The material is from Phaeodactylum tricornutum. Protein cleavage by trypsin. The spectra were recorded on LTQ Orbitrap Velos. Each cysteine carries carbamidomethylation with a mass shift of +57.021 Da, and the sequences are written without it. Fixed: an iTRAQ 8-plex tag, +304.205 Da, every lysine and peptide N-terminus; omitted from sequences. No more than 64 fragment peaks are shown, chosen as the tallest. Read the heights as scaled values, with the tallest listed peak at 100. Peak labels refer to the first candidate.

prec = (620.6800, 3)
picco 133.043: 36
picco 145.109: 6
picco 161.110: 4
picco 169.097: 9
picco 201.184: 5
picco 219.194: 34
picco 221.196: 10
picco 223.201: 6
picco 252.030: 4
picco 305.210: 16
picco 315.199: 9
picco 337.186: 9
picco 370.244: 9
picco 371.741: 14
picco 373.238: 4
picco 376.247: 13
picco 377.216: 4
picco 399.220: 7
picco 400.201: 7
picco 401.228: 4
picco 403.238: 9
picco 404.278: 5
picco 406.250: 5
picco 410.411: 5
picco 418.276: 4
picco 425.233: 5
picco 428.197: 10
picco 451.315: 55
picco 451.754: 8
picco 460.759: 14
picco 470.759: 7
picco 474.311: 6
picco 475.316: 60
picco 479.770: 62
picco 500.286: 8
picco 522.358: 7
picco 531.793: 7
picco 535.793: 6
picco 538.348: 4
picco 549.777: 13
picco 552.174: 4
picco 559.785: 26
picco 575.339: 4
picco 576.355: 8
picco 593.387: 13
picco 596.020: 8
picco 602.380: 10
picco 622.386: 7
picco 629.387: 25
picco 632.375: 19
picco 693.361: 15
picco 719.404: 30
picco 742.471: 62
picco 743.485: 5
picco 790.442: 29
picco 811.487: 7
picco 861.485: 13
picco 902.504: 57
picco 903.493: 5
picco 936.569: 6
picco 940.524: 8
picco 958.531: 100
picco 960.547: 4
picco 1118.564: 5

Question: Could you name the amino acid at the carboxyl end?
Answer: Arginine, symbol R.

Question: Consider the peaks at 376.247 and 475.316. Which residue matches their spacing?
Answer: That is a gap of 99.069, so it matches valine (V) (residue mass 99.068).

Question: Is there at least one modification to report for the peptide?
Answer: Negative.

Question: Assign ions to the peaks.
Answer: 377.216 (y3), 632.375 (y6), 719.404 (y7), 790.442 (y8), 861.485 (y9), 958.531 (y10), 479.770 (y10++), 1118.564 (y11), 559.785 (y11++), 693.361 (y14++), 376.247 (b1), 475.316 (b2), 629.387 (b4), 742.471 (b5), 902.504 (b6), 940.524 (y10-H2O), 470.759 (y10-H2O++), 169.097 (PA internal), 428.197 (PGLC internal), 133.043 (imm(C(cam))), 305.210 (tag ion)

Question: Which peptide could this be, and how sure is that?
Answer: AVPGLCPAASGVVTTR, 99%

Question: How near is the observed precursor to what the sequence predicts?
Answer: With a calculated m/z of 620.6820, the error comes to -3.2 ppm.